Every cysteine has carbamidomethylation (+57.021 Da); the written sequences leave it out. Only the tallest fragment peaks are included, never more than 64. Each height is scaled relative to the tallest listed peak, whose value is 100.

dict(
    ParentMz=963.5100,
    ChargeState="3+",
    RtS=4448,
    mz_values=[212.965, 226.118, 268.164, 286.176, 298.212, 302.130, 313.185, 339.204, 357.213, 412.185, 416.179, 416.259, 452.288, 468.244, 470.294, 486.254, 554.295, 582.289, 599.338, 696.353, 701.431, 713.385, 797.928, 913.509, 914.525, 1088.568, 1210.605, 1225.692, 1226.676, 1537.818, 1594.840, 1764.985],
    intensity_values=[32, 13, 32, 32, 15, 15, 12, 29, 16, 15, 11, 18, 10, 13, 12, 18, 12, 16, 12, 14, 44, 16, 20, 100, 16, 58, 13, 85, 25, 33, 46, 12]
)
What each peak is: 416.259 (y4), 701.431 (y7 +TAI), 913.509 (y9 +PD), 1225.692 (y12 +PSK), 1537.818 (y15 +PNT), 1594.840 (y16 +G), 797.928 (y16^2), 1764.985 (y18 +GI), 1088.568 (y22^2), 298.212 (b3 +LAL), 470.294 (b5 +TA), 599.338 (b6 +E), 713.385 (b7 +N), 452.288 (b5-H2O), 696.353 (b7-NH3), 226.118 (int(PQ)), 268.164 (int(IGP)), 286.176 (int(ALT)), 313.185 (int(PSK)), 357.213 (int(ALTA)), 416.179 (int(TAEN)), 582.289 (int(PQGEGI))
Possible identities:
#1 LALTAENPQGEGIGPNTPSKPDTAIGLAR - 0.90
Calculated monoisotopic mass: 2887.5039 Da; Precursor error: +1.5 ppm; Share of listed intensity explained: 77%; Bonds covered: 11 of 28; Order not fixed by the main ion series: L1-L3, T4-A5, P8-E11, G12-I13, P15-T17, P18-K20, P21-D22, T23-I25, G26-R29

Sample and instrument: The sample under study is from Microbacterium sp. Protease: trypsin. The instrument in this experiment was Q Exactive HF.